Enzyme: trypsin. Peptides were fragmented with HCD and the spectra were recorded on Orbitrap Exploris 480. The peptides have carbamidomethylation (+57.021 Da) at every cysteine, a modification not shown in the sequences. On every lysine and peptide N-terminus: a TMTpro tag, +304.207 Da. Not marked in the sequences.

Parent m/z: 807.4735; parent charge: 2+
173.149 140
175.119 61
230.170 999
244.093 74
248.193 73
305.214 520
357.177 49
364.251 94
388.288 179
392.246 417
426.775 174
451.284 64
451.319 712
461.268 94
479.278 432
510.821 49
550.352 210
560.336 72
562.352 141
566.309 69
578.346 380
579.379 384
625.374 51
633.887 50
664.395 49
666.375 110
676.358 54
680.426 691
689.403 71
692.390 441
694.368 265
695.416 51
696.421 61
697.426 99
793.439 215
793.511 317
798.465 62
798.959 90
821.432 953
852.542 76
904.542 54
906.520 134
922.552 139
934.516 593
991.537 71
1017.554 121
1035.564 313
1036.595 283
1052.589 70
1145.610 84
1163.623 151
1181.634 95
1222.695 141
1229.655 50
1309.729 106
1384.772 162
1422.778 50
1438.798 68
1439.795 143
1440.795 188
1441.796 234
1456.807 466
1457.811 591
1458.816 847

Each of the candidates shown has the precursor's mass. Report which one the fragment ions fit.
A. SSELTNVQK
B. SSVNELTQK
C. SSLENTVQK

It is B, SSVNELTQK. b and y ions matched: 7 for A, 15 for B and 7 for C.

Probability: 0.99
Interpreted peaks:
ion	m/z
int(NE)	244.093
cleaved tag	305.214
int(NEL)	357.177
a1+	364.251
b1+	392.246
a2+	451.284
y1+	451.319
b2-H2O+	461.268
b2+	479.278
a3+	550.352
b3-H2O+	560.336
y2-NH3+	562.352
b3+	578.346
y2+	579.379
a4+	664.395
y3+	680.426
b4+	692.390
a5+	793.439
y4+	793.511
precursor-H2O++	798.465
precursor-NH3++	798.959
b5+	821.432
y5-H2O+	904.542
a6+	906.520
y5+	922.552
b6+	934.516
b7-H2O+	1017.554
b7+	1035.564
y6+	1036.595
b8-H2O+	1145.610
b8+	1163.623
y8+	1222.695